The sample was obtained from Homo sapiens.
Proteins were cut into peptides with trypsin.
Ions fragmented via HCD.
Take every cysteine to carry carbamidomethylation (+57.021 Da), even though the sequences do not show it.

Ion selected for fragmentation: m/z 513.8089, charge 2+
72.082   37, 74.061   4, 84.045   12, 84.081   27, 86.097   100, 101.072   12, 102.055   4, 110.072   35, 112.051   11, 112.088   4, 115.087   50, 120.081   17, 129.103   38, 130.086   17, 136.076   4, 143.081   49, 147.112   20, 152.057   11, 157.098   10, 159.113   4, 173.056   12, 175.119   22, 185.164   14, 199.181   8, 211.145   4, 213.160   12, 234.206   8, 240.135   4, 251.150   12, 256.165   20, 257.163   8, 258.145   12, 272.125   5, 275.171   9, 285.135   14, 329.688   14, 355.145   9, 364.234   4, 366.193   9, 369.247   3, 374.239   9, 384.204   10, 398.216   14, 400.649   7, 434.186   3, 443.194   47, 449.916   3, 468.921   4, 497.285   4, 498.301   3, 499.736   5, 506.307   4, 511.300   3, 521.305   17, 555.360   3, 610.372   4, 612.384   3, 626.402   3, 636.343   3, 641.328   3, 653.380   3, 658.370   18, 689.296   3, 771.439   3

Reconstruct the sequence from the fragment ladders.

The precursor at m/z 513.8089 with charge 2+ has a neutral mass of 1025.603 Da.

y ions in order from the C-terminus, measured from water plus a proton (19.018):
y1 147.112: +128.094 = K
y2 275.171: +128.059 = Q
y3 374.239: +99.068 = V
y4 521.305: +147.066 = F
y5 658.370: +137.065 = H
y6 771.439: +113.069 = L/I
Last y -> MH+ (whole peptide): 255.17 = a gap that may be R + V (this step gives no order)

Starting from a proton (1.007), the b series reads from the N-terminus:
b(n) 143.081: +142.074 = a gap consistent with A + A
b(n) 256.165: +113.084 = L/I
b(n) 369.247: +113.082 = L/I
b(n) 506.307: +137.060 = H
b(n) 653.380: +147.073 = F
What is left from the last b ion to MH+ less water: 355.22 = residues left unassigned

From these steps alone: {142.074}LLHFVQK. Mass does not tell L from I, so L stands for either.

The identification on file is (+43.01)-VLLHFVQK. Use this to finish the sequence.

142.074 Da is (+43.01)-V, whose residues add up to 142.074.
The peptide's calculated mass is 1025.602 Da.

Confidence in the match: 0.99
Assigned peaks:
86.097 → imm. L/I
115.087 → a1
143.081 → b1
129.103 → y1-18
72.082 → imm. V
110.072 → imm. H
84.081 → imm. K-17
147.112 → y1
256.165 → b2
658.370 → y5
130.086 → y1-17
120.081 → imm. F
521.305 → y4
329.688 → y5^2
398.216 → LHF internal
285.135 → HF internal
84.045 → imm. Q-17
258.145 → y2-17
101.072 → imm. Q
251.150 → LH internal
384.204 → HFV internal
374.239 → y3
275.171 → y2
497.285 → LHFV internal
506.307 → b4
364.234 → LLH internal
653.380 → b5
369.247 → b3
771.439 → y6
511.300 → LLHF internal